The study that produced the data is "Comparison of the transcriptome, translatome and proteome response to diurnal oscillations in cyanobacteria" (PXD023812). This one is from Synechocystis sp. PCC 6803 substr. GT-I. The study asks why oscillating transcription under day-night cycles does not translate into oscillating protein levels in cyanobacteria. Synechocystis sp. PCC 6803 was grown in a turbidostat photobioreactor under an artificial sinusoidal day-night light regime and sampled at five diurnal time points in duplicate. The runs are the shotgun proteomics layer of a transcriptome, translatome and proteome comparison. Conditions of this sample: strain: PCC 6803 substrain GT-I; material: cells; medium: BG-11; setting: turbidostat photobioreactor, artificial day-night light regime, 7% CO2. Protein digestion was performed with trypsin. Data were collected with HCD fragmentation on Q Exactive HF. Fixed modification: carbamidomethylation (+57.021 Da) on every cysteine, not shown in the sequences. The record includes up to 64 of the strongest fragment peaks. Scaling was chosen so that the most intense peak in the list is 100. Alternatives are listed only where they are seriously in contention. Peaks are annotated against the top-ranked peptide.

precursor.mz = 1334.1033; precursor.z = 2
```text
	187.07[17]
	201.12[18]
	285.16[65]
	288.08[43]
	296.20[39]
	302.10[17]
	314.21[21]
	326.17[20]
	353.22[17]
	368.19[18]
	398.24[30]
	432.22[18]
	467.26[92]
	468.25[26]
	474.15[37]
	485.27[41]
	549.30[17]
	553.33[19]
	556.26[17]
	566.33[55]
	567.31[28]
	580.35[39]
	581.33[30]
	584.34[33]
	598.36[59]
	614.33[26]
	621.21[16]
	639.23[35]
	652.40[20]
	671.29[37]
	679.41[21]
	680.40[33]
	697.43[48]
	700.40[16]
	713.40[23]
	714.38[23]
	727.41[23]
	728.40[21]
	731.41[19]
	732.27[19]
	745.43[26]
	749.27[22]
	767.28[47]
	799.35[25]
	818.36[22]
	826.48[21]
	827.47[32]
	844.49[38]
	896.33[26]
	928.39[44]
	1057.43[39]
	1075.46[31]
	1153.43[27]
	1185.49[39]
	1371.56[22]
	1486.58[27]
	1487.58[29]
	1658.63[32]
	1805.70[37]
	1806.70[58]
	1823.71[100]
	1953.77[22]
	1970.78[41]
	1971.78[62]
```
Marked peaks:
639.23 → y6
767.28 → y7 +Q
896.33 → y8 +E
1153.43 → y11 +GAE
1823.71 → y17
1970.78 → y18 +F
201.12 → b2 +LS
314.21 → b3 +L
598.36 → b6 +VNA
697.43 → b7 +V
844.49 → b8 +F
621.21 → y6-H2O
749.27 → y7-H2O
1805.70 → y17-H2O
296.20 → b3-H2O
580.35 → b6-H2O
581.33 → b6-NH3
679.41 → b7-H2O
680.40 → b7-NH3
826.48 → b8-H2O
827.47 → b8-NH3
187.07 → int GE
285.16 → int VNA
288.08 → int DGD
302.10 → int EDG
326.17 → int PVE
398.24 → int LVNA
432.22 → int NAVF
556.26 → int PVETE
671.29 → int PVETED
1806.70 → y17-H2O iso1
1971.78 → y18 iso1
Match: LSLVNAVFPVETEDGAEEQGEDGDF
Conf.: 90%
Modifications: none
Monoisotopic mass: 2666.1872 Da
Error: +1.8 ppm
Share of listed intensity explained: 55%
From protein: Protein RecA (recA, P74737)
Organism: Synechocystis sp.